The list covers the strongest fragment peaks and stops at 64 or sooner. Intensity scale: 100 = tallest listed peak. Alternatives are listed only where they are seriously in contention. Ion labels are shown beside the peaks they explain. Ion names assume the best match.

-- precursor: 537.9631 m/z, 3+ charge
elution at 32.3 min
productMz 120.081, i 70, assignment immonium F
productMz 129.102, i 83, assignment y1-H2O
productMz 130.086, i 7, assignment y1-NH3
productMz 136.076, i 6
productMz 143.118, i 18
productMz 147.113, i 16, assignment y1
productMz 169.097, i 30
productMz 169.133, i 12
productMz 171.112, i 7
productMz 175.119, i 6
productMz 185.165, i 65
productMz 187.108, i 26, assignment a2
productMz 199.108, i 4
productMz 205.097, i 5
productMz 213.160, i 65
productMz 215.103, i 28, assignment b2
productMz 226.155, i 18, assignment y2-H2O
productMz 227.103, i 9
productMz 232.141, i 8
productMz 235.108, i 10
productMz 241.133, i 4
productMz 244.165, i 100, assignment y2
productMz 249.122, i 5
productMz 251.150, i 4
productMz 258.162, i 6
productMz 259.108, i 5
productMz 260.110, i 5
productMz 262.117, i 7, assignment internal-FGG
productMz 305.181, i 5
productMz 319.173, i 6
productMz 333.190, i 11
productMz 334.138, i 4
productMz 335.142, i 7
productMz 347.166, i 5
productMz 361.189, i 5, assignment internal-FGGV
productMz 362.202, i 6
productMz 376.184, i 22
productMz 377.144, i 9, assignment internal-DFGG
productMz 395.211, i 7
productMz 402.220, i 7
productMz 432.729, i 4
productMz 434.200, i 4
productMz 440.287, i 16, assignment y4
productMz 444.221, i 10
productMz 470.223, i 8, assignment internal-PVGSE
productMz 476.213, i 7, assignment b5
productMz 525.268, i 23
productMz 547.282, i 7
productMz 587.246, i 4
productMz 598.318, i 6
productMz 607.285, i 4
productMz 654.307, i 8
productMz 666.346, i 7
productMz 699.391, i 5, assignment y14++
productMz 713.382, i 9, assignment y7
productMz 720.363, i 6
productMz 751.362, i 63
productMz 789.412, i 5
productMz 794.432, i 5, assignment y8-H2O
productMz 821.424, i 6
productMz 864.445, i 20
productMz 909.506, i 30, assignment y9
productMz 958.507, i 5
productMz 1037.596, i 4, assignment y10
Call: VDFGGVKPVGSEPVPK (confident, 99%)
Mods: none; Chemical formula: C74H118N18O22; Monoisotopic mass: 1610.8668 Da; Backbone bonds with an ion: 8 of 15; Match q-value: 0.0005; From protein: Electrogenic aspartate/glutamate antiporter SLC25A13, mitochondrial (Slc25a13, Q9QXX4); Species: Mus musculus; Observed mass: 1610.867 Da; Peptide ends: one end was not made by the enzyme; Order not shown by the fragments: V1-D2, F3-G5, P8-V9, G10-E12, P13-V14

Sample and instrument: Sampled organism(s): Mus musculus. Digestion was done with trypsin. The peptide ions were fragmented by HCD; the mass spectrometer was Q Exactive HF.